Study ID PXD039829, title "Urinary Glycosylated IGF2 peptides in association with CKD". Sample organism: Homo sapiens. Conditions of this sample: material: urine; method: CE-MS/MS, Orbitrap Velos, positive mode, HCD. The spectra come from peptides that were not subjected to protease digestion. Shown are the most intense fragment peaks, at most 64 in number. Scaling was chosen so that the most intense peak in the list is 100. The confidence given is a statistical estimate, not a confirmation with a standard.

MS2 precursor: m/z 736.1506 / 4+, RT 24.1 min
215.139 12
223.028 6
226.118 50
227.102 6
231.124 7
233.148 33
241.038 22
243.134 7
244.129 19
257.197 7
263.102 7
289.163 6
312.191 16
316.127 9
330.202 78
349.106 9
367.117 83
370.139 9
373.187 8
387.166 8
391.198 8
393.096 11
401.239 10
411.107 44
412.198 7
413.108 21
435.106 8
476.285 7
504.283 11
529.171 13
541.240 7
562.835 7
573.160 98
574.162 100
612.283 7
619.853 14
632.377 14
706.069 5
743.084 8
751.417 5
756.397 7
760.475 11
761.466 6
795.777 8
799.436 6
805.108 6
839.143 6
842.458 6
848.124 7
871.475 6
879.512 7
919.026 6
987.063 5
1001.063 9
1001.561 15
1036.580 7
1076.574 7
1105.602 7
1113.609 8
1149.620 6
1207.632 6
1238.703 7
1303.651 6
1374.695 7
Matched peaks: 233.148 = y2; 330.202 = y3; 401.239 = y4; 244.129 = b2; 391.198 = b3; 504.283 = b4; 632.377 = b5; 760.475 = b6; 562.835 = b9²⁺; 1238.703 = b10; 619.853 = b10²⁺; 1001.063 = b16²⁺; 1113.609 = b18²⁺; 871.475 = b21³⁺; 215.139 = y2-H2O; 312.191 = y3-H2O; 226.118 = b2-H2O; 227.102 = b2-NH3; 373.187 = b3-H2O; 879.512 = b7-H2O; 919.026 = b15-NH3²⁺; 476.285 = a4; 387.166 = int. WEA; 412.198 = int. PQW; 541.240 = int. PQWE; 1001.561 = b16²⁺+i
Possible identities:
1. KDFLKKHNLNPARKYFPQWEAPTL (prob. 99%)
Matched intensity: 39% | Bond coverage: 12 of 23 | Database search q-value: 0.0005 | Precursor neutral mass: 2940.573 Da